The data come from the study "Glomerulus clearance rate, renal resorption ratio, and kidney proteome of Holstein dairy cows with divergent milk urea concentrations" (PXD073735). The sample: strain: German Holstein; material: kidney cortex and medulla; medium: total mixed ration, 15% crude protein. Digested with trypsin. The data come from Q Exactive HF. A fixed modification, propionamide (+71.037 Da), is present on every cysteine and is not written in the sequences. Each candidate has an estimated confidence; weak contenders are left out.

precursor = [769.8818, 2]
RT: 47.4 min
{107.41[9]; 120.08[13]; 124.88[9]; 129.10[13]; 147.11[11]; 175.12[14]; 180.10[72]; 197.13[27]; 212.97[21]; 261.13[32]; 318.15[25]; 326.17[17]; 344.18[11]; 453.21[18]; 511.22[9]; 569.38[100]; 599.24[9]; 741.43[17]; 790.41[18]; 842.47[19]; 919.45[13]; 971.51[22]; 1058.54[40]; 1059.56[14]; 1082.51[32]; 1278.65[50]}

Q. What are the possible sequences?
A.
- LM[+15.9949]GYSETGDPALLR (99%)

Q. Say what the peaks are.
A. y1 = 175.12; b2-CH4SO = 197.13; b2 = 261.13; b3 = 318.15; y5 = 569.38; y7 = 741.43; y8 = 842.47; y9 = 971.51; y10 = 1058.54; y12 = 1278.65

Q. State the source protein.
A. N-acylglucosamine 2-epimerase (RENBP, Q2KIS1), residues 324 to 337.